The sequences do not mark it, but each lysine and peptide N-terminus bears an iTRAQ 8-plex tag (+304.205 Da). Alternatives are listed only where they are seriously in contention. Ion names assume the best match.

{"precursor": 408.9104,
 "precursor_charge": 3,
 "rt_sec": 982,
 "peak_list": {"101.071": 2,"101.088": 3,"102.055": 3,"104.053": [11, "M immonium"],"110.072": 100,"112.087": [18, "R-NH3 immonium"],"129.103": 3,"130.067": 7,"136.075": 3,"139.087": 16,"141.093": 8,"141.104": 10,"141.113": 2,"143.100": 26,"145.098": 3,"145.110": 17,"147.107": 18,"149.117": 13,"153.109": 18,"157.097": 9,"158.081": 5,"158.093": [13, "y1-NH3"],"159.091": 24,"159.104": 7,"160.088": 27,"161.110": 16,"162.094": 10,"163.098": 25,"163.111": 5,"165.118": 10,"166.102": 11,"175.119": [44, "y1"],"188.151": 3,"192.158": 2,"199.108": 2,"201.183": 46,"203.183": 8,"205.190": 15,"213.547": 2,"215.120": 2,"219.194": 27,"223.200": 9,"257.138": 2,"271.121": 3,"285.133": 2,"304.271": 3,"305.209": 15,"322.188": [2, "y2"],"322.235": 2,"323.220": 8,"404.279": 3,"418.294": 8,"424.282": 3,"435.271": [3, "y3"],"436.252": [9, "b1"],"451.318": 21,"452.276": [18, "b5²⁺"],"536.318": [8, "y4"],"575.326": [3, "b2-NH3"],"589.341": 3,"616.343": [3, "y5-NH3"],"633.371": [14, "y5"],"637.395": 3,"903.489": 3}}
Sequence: MRPTLFR, high, 99%
Monoisotopic mass: 1223.7116 Da
Mass error: -1.8 ppm
Share of listed intensity explained: 20%
Bond coverage: 6 of 6
Measured neutral mass: 1223.709 Da

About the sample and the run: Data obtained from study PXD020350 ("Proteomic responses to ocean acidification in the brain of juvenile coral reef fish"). organism=Acanthochromis polyacanthus. Experimental condition: material: whole brain; time: juvenile, 5 weeks old; extract: protein, tryptic peptides, SCX fractionated; mixed channels: control and elevated CO2 (short-term, long-term, inter-generational) for sensitive and tolerant parental phenotypes. The protease used was trypsin. Spectra from Q Exactive HF.